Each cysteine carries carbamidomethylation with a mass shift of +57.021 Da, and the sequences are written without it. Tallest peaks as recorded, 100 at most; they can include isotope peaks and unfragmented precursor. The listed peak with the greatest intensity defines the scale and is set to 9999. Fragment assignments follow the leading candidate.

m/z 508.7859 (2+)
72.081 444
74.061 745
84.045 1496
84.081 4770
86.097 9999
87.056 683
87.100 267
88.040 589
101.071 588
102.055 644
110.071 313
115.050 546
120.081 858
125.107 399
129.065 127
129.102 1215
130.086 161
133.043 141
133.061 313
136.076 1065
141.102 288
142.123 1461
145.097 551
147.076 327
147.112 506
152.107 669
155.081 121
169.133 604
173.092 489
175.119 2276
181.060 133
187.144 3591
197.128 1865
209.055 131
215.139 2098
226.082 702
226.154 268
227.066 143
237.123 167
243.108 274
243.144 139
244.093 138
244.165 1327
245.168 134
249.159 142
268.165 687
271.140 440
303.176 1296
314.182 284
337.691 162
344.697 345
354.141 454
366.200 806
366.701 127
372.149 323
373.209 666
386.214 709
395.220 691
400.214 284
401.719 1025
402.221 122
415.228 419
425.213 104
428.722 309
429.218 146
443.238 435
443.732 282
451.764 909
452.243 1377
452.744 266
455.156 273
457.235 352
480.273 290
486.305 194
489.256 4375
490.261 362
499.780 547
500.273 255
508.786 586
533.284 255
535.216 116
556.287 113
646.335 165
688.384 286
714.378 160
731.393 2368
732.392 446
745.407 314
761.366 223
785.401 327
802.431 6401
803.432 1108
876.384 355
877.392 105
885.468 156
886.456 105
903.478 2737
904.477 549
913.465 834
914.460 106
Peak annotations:
| m/z | ion |
|---|---|
| 175.119 | y(1) +R |
| 303.176 | y(2) +Q |
| 489.256 | y(3) +W |
| 731.393 | y(4) +K[GG] |
| 366.200 | y(4)^2 |
| 802.431 | y(5) +A |
| 401.719 | y(5)^2 |
| 903.478 | y(6) +T |
| 452.243 | y(6)^2 |
| 215.139 | b(2) +LT |
| 785.401 | y(5)-17 |
| 885.468 | y(6)-18 |
| 886.456 | y(6)-17 |
| 443.238 | y(6)-18^2 |
| 443.732 | y(6)-17^2 |
| 197.128 | b(2)-18 |
| 268.165 | b(3)-18 |
| 187.144 | a(2) |
| 499.780 | precursor-18^2 |
| 500.273 | precursor-17^2 |
| 508.786 | precursor^2 |
| 145.097 | TA-28 internal |
| 155.081 | TA-18 internal |
| 173.092 | TA internal |
| 314.182 | AK[GG] internal |
| 415.228 | TAK[GG] internal |
| 74.061 | imm T |
| 84.045 | imm Q-17 |
| 86.097 | imm L/I |
| 101.071 | imm Q |
| 87.100 | imm L/I isotope |
| 366.701 | y(4)^2 isotope |
| 402.221 | y(5)^2 isotope |
| 452.744 | y(6)^2 isotope |
| 490.261 | y(3) isotope |
| 732.392 | y(4) isotope |
| 803.432 | y(5) isotope |
| 904.477 | y(6) isotope |
Matches:
1. LTAK[GG]WQR (confidence 99%)
Mods: a diglycine remnant of ubiquitin on K4
Chemical formula: C45H73N15O12
Monoisotopic mass: 1015.5563 Da
Error: +0.9 ppm
Cleavages seen: 6 of 6
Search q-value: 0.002
Neutral mass: 1015.557 Da
Order taken from the database: none

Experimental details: The analysed material came from Mus musculus. The sample: material: macrophages; treatment: vehicle (PBS); extract: K-ε-GG ubiquitin remnant peptide enrichment. The enzyme used for digestion was trypsin. Which instrument and fragmentation? Q Exactive and HCD.